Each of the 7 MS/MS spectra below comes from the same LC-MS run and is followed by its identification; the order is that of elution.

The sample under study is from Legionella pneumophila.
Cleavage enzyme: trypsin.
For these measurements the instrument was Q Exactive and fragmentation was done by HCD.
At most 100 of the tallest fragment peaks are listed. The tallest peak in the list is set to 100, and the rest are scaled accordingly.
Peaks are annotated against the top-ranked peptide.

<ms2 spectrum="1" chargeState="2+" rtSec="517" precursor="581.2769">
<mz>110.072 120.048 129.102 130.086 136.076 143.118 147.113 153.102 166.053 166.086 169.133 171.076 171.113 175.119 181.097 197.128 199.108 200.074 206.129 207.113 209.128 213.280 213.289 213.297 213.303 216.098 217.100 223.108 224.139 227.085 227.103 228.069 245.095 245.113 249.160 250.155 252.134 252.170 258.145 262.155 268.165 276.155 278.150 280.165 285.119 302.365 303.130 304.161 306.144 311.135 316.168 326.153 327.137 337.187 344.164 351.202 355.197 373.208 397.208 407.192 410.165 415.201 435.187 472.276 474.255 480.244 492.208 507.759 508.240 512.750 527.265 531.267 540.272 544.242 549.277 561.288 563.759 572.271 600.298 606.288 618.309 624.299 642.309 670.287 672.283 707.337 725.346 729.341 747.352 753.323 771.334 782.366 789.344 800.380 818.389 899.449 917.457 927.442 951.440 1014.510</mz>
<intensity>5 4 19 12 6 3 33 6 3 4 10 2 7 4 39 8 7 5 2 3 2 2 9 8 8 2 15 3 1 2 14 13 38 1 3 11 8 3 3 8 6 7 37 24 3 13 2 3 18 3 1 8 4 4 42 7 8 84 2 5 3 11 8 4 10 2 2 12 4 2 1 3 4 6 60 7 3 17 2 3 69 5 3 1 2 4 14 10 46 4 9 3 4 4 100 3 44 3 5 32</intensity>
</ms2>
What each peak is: 147.113 y1, 276.155 y2, 373.208 y3, 474.255 y4, 561.288 y5, 618.309 y6, 747.352 y7, 818.389 y8, 917.457 y9, 1014.510 y10, 507.759 y10²⁺, 245.095 b2, 344.164 b3, 415.201 b4, 544.242 b5, 789.344 b8, 129.102 y1-H2O, 130.086 y1-NH3, 258.145 y2-H2O, 355.197 y3-H2O, 600.298 y6-H2O, 729.341 y7-H2O, 800.380 y8-H2O, 899.449 y9-H2O, 181.097 b2-CH4SO, 227.085 b2-H2O, 280.165 b3-CH4SO, 326.153 b3-H2O, 351.202 b4-CH4SO, 480.244 b5-CH4SO, 624.299 b7-CH4SO, 670.287 b7-H2O, 725.346 b8-CH4SO, 771.334 b8-H2O, 951.440 b10-CH4SO, 120.048 a1, 217.100 a2, 316.168 a3, 549.277 prec-CH4SO²⁺, 572.271 prec-H2O²⁺, 143.118 int(VA-CO), 169.133 int(PV-CO), 171.113 int(VA), 197.128 int(PV), 199.108 int(TP), 227.103 int(PE), 268.165 int(PVA), 397.208 int(PVAE)
Potential peptides:
1) M(+15.99)PVAEGSTPEK (99%)
Theoretical neutral mass: 1160.5383 Da; Precursor error: +0.8 ppm; Order taken from the database: none

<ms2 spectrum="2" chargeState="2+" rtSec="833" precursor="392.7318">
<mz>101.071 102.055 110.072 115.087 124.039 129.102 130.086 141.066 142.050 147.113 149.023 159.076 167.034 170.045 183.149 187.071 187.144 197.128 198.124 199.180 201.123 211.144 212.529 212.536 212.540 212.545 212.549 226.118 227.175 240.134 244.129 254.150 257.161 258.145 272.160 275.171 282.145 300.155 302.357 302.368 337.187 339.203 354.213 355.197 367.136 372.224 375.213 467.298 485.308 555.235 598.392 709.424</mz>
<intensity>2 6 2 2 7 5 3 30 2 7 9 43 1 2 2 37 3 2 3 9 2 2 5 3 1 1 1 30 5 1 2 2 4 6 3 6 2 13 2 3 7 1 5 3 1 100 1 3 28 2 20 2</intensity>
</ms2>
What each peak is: 147.113 y1, 275.171 y2, 372.224 y3, 485.308 y4, 598.392 y5, 187.071 b2, 300.155 b3, 129.102 y1-H2O, 130.086 y1-NH3, 257.161 y2-H2O, 258.145 y2-NH3, 354.213 y3-H2O, 355.197 y3-NH3, 467.298 y4-H2O, 709.424 y6-H2O, 282.145 b3-H2O, 159.076 a2, 272.160 a3, 183.149 int(LP-CO), 198.124 int(PQ-CO), 199.180 int(IL-CO), 211.144 int(LP), 226.118 int(PQ), 227.175 int(IL), 339.203 int(LPQ), 101.071 imm Q, 102.055 imm E
Potential peptides:
1) GEILPQK (99%)
Theoretical neutral mass: 783.4491 Da; Precursor error: -0.0 ppm; Order taken from the database: G1-E2

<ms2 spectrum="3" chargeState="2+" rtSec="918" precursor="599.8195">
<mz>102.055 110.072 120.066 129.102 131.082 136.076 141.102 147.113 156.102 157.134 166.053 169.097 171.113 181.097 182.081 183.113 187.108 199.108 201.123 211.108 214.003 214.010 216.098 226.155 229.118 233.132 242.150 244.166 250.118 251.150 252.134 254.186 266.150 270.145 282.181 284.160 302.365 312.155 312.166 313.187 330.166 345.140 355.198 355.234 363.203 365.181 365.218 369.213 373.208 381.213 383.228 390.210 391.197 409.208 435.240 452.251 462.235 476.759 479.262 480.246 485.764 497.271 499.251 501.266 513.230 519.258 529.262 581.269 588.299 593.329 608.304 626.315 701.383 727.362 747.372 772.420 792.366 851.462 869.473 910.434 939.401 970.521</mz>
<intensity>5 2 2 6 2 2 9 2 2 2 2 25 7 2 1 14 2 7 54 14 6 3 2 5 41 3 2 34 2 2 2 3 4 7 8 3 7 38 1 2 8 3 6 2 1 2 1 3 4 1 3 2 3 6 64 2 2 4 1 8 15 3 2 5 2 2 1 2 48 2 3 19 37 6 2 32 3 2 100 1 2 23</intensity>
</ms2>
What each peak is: 147.113 y1, 244.166 y2, 373.208 y3, 501.266 y4, 588.299 y5, 701.383 y6, 772.420 y7, 869.473 y8, 435.240 y8²⁺, 970.521 y9, 485.764 y9²⁺, 229.118 b2, 330.166 b3, 129.102 y1-H2O, 226.155 y2-H2O, 355.198 y3-H2O, 851.462 y8-H2O, 476.759 y9-H2O²⁺, 211.108 b2-H2O, 312.155 b3-H2O, 409.208 b4-H2O, 480.246 b5-H2O, 593.329 b6-H2O, 102.055 a1, 201.123 a2, 141.102 int(PA-CO), 169.097 int(PA), 171.113 int(TP-CO), 181.097 int(TP-H2O), 199.108 int(TP), 216.098 int(SQ), 252.134 int(TPA-H2O), 270.145 int(TPA), 282.181 int(PAI), 345.140 int(SQE), 369.213 int(VTPA), 383.228 int(TPAI), 497.271 int(PAISQ), 626.315 int(PAISQE)
Potential peptides:
1) EVTPAISQEPK (99%)
Theoretical neutral mass: 1197.6241 Da; Precursor error: +0.3 ppm; Order taken from the database: E1-V2

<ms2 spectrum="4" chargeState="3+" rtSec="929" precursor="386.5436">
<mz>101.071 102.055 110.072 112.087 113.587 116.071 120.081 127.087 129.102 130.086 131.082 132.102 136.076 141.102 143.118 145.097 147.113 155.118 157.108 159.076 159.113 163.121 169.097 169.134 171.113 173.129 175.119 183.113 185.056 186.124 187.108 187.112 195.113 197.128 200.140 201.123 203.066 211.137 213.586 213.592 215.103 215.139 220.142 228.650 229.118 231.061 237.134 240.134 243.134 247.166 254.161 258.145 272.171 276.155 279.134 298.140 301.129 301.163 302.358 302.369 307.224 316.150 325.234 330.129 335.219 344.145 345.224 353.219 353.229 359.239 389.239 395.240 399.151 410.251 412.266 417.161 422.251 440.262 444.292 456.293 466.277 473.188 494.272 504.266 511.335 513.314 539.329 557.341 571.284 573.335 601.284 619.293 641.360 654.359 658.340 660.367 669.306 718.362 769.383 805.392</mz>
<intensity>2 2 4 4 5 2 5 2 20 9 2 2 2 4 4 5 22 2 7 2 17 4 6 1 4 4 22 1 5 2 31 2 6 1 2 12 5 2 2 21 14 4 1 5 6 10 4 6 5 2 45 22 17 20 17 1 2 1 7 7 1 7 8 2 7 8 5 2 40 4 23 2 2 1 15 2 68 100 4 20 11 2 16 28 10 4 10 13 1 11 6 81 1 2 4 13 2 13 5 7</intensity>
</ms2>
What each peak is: 147.113 y1, 276.155 y2, 389.239 y3, 504.266 y4, 619.293 y5, 718.362 y6, 805.392 y7, 254.161 b2, 353.229 b3, 440.262 b4, 539.329 b5, 654.359 b6, 769.383 b7, 129.102 y1-H2O, 130.086 y1-NH3, 258.145 y2-H2O, 601.284 y5-H2O, 237.134 b2-NH3, 335.219 b3-H2O, 422.251 b4-H2O, 325.234 a3, 412.266 a4, 511.335 a5, 159.113 int(VS-CO), 169.097 int(VS-H2O), 169.134 int(PV-CO), 187.108 int(VS), 197.128 int(PV), 201.123 int(DL-CO), 203.066 int(DD-CO), 215.103 int(VD), 215.139 int(LE-CO), 229.118 int(DL), 231.061 int(DD), 243.134 int(LE), 330.129 int(VDD), 344.145 int(DDL), 417.161 int(SVDD), 473.188 int(DDLE), 102.055 imm E, 112.087 imm R-NH3
Potential peptides:
1) RPVSVDDLEK (99%)
Theoretical neutral mass: 1156.6088 Da; Precursor error: +0.1 ppm; Order taken from the database: R1-P2

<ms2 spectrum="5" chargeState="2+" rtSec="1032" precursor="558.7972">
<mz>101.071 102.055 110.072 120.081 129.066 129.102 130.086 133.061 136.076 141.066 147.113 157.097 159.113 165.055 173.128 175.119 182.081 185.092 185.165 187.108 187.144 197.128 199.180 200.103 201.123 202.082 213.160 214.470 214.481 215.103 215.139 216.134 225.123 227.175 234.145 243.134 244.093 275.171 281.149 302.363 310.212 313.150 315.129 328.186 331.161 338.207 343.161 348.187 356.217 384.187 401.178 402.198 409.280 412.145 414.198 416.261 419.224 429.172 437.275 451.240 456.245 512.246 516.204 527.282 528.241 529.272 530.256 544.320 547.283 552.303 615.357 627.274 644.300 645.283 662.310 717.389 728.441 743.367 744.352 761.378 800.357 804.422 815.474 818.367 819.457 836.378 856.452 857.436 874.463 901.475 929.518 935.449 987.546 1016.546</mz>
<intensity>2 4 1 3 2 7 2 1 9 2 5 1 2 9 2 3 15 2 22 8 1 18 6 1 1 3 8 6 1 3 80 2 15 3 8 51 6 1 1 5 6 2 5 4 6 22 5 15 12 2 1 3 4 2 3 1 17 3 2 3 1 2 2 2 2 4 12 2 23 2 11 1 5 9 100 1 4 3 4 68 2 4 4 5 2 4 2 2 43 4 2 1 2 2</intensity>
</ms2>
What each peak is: 147.113 y1, 234.145 y2, 348.187 y3, 419.224 y4, 547.283 y5, 662.310 y6, 761.378 y7, 874.463 y8, 987.546 y9, 243.134 b2, 356.217 b3, 129.102 y1-H2O, 130.086 y1-NH3, 216.134 y2-H2O, 331.161 y3-NH3, 402.198 y4-NH3, 529.272 y5-H2O, 530.256 y5-NH3, 644.300 y6-H2O, 645.283 y6-NH3, 743.367 y7-H2O, 744.352 y7-NH3, 856.452 y8-H2O, 857.436 y8-NH3, 225.123 b2-H2O, 338.207 b3-H2O, 437.275 b4-H2O, 552.303 b5-H2O, 102.055 a1, 215.139 a2, 185.165 int(LV-CO), 187.108 int(VD-CO), 199.180 int(LL-CO), 200.103 int(QA), 202.082 int(NS), 213.160 int(LV), 215.103 int(VD), 227.175 int(LL), 244.093 int(DQ), 315.129 int(DQA), 328.186 int(LVD), 343.161 int(VDQ), 401.178 int(QANS), 414.198 int(VDQA), 429.172 int(DQAN), 456.245 int(LVDQ), 101.071 imm Q
Potential peptides:
1) ELLVDQANSK (99%)
Theoretical neutral mass: 1115.5823 Da; Precursor error: -2.2 ppm; Order taken from the database: none

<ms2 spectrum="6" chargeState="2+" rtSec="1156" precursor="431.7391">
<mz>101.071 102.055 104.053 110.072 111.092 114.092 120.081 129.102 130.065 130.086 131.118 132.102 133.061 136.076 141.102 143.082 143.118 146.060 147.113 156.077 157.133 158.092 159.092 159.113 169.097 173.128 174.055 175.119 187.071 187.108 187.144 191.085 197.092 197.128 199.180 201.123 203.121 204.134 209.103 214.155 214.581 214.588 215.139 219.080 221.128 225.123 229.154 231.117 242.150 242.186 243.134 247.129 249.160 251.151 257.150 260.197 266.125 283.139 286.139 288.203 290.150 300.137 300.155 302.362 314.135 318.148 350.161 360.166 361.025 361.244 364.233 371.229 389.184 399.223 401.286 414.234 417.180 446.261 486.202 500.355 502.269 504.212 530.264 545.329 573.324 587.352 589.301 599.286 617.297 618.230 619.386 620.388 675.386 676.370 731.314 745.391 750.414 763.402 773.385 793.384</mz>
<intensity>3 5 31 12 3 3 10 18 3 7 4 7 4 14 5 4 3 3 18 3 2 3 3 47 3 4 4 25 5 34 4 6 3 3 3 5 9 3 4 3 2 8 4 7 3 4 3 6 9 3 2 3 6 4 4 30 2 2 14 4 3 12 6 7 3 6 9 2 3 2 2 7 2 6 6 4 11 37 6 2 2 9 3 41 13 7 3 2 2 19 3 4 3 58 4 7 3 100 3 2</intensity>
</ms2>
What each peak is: 147.113 y1, 260.197 y2, 446.261 y4, 545.329 y5, 676.370 y6, 763.402 y7, 187.108 b2, 318.148 b3, 129.102 y1-H2O, 130.086 y1-NH3, 242.186 y2-H2O, 371.229 y3-H2O, 745.391 y7-H2O, 169.097 b2-H2O, 300.137 b3-H2O, 159.113 a2, 290.150 a3, 187.071 int(GE), 191.085 int(SM-CO), 203.121 int(MV-CO), 215.139 int(EI-CO), 219.080 int(SM), 225.123 int(EI-H2O), 231.117 int(MV), 243.134 int(EI), 286.139 int(VGE), 300.155 int(GEI), 399.223 int(VGEI), 417.180 int(MVGE), 102.055 imm E, 104.053 imm M
Potential peptides:
1) VSMVGEIK (99%)
Theoretical neutral mass: 861.4630 Da; Precursor error: +0.8 ppm; Order taken from the database: G5-E6

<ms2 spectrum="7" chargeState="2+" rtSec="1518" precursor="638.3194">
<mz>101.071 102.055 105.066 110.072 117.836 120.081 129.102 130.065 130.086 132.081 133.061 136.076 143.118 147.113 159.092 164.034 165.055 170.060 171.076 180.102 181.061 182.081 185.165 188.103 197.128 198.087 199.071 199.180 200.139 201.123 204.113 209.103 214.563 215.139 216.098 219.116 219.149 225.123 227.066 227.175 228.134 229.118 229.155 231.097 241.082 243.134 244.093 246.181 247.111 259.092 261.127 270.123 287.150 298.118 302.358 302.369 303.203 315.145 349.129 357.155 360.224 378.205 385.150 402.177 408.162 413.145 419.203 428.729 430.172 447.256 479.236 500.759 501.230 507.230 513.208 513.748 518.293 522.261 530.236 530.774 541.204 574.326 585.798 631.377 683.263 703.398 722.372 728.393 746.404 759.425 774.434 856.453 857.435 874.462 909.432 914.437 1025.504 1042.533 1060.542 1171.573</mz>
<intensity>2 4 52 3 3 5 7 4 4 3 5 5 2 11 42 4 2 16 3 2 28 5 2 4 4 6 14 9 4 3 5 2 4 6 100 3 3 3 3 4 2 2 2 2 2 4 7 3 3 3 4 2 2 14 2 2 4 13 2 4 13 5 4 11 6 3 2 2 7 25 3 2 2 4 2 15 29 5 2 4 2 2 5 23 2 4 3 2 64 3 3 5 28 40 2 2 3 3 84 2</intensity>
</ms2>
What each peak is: 147.113 y1, 246.181 y2, 303.203 y3, 360.224 y4, 447.256 y5, 518.293 y6, 631.377 y7, 746.404 y8, 874.462 y9, 1060.542 y10, 530.774 y10²⁺, 216.098 b2, 402.177 b3, 530.236 b4, 129.102 y1-H2O, 130.086 y1-NH3, 229.155 y2-NH3, 728.393 y8-H2O, 856.453 y9-H2O, 857.435 y9-NH3, 428.729 y9-H2O²⁺, 1042.533 y10-H2O, 522.261 y10-NH3²⁺, 1171.573 y11-NH3, 585.798 y11-H2O²⁺, 198.087 b2-H2O, 199.071 b2-NH3, 385.150 b3-NH3, 513.208 b4-NH3, 188.103 a2, 201.123 int(DL-CO), 229.118 int(DL), 244.093 int(QD), 287.150 int(QW-CO), 315.145 int(QW), 430.172 int(WQD), 101.071 imm Q, 159.092 imm W
Potential peptides:
1) SQWQDLASGGVK (99%)
Theoretical neutral mass: 1274.6255 Da; Precursor error: -1.0 ppm; Order taken from the database: S1-Q2